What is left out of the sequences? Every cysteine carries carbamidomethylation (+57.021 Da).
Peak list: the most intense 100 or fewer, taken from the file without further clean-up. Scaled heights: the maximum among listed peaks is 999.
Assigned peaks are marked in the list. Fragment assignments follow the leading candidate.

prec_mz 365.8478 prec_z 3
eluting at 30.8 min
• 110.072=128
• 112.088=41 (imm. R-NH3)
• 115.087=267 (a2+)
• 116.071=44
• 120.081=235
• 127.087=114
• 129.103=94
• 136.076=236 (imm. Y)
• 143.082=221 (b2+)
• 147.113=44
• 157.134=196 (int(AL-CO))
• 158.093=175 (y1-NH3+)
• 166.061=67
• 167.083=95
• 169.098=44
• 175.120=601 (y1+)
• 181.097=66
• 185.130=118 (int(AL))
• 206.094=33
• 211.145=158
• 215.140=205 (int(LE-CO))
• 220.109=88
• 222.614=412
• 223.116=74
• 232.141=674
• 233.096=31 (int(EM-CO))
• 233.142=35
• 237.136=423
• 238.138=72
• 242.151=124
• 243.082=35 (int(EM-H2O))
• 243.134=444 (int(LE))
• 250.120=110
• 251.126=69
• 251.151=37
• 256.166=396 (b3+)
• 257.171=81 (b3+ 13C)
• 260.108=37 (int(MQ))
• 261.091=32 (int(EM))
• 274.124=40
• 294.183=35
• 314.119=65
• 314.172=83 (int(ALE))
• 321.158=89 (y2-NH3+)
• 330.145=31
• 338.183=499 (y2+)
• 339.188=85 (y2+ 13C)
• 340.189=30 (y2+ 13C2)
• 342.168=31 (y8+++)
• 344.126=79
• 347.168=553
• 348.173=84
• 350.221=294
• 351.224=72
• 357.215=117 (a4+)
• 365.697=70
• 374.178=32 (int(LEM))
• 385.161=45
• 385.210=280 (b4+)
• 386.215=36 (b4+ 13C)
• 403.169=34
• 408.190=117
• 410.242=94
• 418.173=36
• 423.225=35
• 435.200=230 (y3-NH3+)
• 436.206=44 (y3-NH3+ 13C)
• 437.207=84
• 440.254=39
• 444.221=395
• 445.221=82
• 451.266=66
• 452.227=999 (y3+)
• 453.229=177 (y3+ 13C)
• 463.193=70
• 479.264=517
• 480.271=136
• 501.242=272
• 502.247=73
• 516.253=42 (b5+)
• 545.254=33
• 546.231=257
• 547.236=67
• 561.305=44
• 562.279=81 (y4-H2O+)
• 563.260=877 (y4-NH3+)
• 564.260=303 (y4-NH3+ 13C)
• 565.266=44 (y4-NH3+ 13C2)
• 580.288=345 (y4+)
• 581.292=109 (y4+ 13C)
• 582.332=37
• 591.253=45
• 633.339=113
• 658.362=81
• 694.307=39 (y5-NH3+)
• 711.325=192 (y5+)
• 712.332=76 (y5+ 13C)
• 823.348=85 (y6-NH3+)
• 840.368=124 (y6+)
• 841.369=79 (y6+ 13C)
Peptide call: AALEMQNYR
How sure: 99%
Mods: none
Chemical formula: C46H74N14O15S
Calculated mass: 1094.5179 Da
Precursor error: +3.4 ppm
Explained intensity: 53%
Bonds covered: 8 of 8
Species: Homo sapiens
Residues the ladder does not order: none

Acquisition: organism=Homo sapiens. Proteins were cut into peptides with trypsin. Precursors were fragmented using HCD.